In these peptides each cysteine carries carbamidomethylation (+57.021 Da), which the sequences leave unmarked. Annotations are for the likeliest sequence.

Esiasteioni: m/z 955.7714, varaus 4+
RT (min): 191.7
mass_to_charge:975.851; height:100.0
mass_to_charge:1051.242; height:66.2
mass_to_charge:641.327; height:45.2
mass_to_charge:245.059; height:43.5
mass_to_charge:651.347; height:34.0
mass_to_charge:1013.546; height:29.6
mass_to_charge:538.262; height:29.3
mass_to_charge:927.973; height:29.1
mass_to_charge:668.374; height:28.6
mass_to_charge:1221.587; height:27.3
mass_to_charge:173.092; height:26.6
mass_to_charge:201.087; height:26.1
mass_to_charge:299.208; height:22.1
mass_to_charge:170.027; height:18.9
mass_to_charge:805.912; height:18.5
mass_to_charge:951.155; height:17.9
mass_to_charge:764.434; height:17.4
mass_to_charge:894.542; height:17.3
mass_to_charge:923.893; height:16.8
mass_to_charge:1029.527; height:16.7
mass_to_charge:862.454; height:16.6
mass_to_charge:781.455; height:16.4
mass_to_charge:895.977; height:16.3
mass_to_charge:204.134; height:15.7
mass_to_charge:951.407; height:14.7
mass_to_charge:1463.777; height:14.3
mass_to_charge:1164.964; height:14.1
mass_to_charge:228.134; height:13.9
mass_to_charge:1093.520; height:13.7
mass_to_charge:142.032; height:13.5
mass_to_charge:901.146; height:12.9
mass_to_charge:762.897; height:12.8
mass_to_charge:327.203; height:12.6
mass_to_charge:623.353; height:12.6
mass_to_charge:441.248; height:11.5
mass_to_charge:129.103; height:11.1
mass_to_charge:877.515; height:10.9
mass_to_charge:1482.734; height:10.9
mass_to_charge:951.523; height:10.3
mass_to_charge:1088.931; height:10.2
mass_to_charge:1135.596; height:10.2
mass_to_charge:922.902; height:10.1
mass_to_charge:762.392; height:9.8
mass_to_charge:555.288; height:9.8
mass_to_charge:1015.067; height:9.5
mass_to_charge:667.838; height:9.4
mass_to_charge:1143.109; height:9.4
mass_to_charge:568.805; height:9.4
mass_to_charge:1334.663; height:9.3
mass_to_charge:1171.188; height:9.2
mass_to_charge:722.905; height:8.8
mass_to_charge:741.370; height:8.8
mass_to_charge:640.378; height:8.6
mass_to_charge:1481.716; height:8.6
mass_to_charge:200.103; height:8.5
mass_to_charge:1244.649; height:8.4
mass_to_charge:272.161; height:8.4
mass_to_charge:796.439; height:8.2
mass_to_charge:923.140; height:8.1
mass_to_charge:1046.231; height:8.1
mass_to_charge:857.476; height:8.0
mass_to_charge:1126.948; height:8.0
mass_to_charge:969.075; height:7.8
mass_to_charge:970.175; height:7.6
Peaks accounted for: 204.134 -> y2 +GK, 641.327 -> y7, 1093.520 -> y11, 1221.587 -> y13 +GA, 1334.663 -> y14 +L, 667.838 -> y14^2+, 741.370 -> y15^2+ +F, 895.977 -> y18^2+ +PVI, 1244.649 -> y24^2+, 901.146 -> y26^3+ +GR, 1463.777 -> y28^2+ +PQ, 228.134 -> b3 +LGG, 327.203 -> b4 +V, 441.248 -> b5 +N, 555.288 -> b6 +N, 668.374 -> b7 +I, 781.455 -> b8 +L, 894.542 -> b9 +L, 951.523 -> b18^2+, 129.103 -> y1-18, 538.262 -> b6-17, 651.347 -> b7-17, 764.434 -> b8-17, 877.515 -> b9-17, 299.208 -> a4, 640.378 -> a7
ID: LGGVNNILLPQGRPPVFQ(deam)QPVIFLGADVTHPPAGDGK
Match confidence: 50%
Also possible: LGGVNNILLPQGRPPVFQQ(deam)PVIFLGADVTHPPAGDGK (20%); LGGVNNILLPQ(deam)GRPPVFQQPVIFLGADVTHPPAGDGK (15%)
Positional isomers that this scan does not fully resolve.
From protein: Protein argonaute-2 (AGO2, Q9UKV8)
Taxon: Homo sapiens
Neutral mass: 3819.056 Da

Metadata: Species of origin: Homo sapiens. Sample details: material: cells; strain: 143B.TK- and its rho0 derivative (mixed); method: SILAC labelling, Q Exactive; silac mix: rho0 cells versus parental 143B.TK- cells. Proteins were subjected to digestion with trypsin. MS/MS fragmentation: HCD.